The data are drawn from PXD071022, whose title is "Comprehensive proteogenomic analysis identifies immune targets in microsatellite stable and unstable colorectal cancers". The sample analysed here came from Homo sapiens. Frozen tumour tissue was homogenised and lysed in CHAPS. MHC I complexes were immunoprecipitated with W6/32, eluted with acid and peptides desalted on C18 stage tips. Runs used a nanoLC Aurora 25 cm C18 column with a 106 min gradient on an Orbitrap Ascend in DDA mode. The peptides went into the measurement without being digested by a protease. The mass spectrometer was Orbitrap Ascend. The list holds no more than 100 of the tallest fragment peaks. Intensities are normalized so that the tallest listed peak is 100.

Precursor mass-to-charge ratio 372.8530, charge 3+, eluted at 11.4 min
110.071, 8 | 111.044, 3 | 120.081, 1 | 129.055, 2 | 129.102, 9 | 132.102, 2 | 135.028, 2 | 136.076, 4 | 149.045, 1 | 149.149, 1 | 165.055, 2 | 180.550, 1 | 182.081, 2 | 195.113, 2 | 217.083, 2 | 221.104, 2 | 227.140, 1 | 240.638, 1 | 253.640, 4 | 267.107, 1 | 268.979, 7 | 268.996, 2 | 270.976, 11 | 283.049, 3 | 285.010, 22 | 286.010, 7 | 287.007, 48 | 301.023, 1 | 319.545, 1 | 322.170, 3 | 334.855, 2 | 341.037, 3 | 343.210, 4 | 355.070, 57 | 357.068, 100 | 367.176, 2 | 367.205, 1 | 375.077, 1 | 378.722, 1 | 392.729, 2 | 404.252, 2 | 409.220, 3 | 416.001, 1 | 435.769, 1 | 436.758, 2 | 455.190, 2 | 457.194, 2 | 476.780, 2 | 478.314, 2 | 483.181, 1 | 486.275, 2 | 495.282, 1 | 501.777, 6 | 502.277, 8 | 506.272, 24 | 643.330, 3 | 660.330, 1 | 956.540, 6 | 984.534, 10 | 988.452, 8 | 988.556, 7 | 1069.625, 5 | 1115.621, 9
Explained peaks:
  182.081 y_1
  409.220 y_3
  506.272 y_4
  253.640 y_4^2+
  643.330 y_5
  322.170 y_5^2+
  988.452 y_8
  457.194 b_4-NH3
  367.176 precursor-NH3^3+
  110.071 Imm-H
  136.076 Imm-Y
Rank 1: KTDEHPARY
Certainty: 0.90
Mods: none
Chemical formula: C48H73N15O16
Monoisotopic mass: 1115.5360 Da
Intensity explained: 14%
Organism: Homo sapiens
Measured neutral mass: 1115.537 Da